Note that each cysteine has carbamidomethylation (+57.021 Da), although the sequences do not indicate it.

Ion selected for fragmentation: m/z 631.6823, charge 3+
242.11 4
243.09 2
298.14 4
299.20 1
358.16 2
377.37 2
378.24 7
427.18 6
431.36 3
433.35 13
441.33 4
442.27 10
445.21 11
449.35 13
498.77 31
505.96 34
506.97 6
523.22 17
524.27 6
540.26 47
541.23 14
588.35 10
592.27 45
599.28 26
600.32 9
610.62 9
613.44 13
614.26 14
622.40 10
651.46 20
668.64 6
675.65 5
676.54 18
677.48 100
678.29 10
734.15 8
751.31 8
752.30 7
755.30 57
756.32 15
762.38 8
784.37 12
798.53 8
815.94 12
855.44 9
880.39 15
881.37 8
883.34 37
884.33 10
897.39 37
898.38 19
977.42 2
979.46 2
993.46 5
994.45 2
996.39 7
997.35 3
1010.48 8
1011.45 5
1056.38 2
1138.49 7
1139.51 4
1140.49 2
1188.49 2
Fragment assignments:
298.14 → y2
445.21 → y3
592.27 → y4
755.30 → y5
378.24 → y5 2+
883.34 → y6
442.27 → y6 2+
996.39 → y7
498.77 → y7 2+
677.48 → y10 2+
734.15 → y11 2+
540.26 → b5
784.37 → b7
897.39 → b8
449.35 → b8 2+
1010.48 → b9
505.96 → b9 2+
1138.49 → b10
651.46 → b11 2+
798.53 → b13 2+
523.22 → b5-NH3
880.39 → b8-NH3
855.44 → y13 2+ or b14 2+
524.27 → b5-NH3 13C
541.23 → b5 13C
756.32 → y5 13C
881.37 → b8-NH3 13C
884.33 → y6 13C
898.38 → b8 13C
997.35 → y7 13C
1011.45 → b9 13C
1139.51 → b10 13C
What it could be:
1. LANQIPFIIQYFM(ox)LR(+10) - near certain, 99%
Modifications: oxidation on M13 and a heavy SILAC label on R15
Elemental formula: C84[13C]6H139N17[15N]4O21S
Monoisotopic mass: 1892.0258 Da
Cleavages seen: 9 of 14
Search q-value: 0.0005
Protein match: Interferon-induced GTP-binding protein Mx2 (MX2, P20592)
Residues: 641-655
Taxon: Homo sapiens
Measured neutral mass: 1892.025 Da

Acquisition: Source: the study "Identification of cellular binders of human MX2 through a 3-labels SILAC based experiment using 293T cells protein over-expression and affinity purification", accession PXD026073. The origin of the sample is Homo sapiens. The sample: strain: 293T; material: cell lysate; extract: streptavidin affinity purification. The peptides come from proteins digested with trypsin. What were the spectra measured on? LTQ Orbitrap Velos. Fragment m/z values are accurate only to about 0.5.